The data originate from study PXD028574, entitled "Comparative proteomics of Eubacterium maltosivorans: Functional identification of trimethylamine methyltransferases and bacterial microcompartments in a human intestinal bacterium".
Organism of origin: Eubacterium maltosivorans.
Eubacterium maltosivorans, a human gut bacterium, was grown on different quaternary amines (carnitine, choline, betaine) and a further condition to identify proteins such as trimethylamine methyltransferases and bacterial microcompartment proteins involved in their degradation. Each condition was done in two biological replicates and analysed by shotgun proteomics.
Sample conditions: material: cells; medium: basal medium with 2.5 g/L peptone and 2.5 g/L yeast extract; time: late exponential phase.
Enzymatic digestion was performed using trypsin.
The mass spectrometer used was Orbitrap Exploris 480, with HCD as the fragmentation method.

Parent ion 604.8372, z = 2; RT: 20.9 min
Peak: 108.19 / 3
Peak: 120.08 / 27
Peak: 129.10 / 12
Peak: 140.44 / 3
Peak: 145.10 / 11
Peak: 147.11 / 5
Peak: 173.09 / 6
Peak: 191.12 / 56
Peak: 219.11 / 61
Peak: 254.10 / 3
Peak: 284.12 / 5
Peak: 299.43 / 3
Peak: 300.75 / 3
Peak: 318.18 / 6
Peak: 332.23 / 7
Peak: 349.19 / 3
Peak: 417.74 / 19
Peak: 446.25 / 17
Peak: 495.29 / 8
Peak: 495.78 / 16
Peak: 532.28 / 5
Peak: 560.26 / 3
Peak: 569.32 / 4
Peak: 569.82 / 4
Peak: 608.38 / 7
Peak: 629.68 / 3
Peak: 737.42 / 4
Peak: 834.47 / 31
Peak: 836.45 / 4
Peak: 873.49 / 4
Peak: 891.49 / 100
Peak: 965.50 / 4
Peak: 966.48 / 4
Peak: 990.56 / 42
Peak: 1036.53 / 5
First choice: AFVGPELYGKK
How sure: 0.99
Modified residues: none | Elemental formula: C58H89N13O15 | Theoretical neutral mass: 1207.6601 Da | Protein match: D-3-phosphoglycerate dehydrogenase (CPZ25_016590, A0A4P9CDB3) | Location: 129-139 | Precursor neutral mass: 1207.660 Da
Labelled peaks: 120.08 (imm. F) | 129.10 (y1-H2O) | 147.11 (y1) | 191.12 (a2) | 219.11 (b2) | 284.12 (internal GPE) | 318.18 (b3) | 332.23 (y3) | 349.19 (internal YGK) | 417.74 (y7^2) | 446.25 (y8^2) | 495.29 (y4) | 495.78 (y9^2) | 569.32 (y10^2) | 569.82 (y10^2 13C) | 608.38 (y5) | 737.42 (y6) | 834.47 (y7) | 873.49 (y8-H2O) | 891.49 (y8) | 990.56 (y9)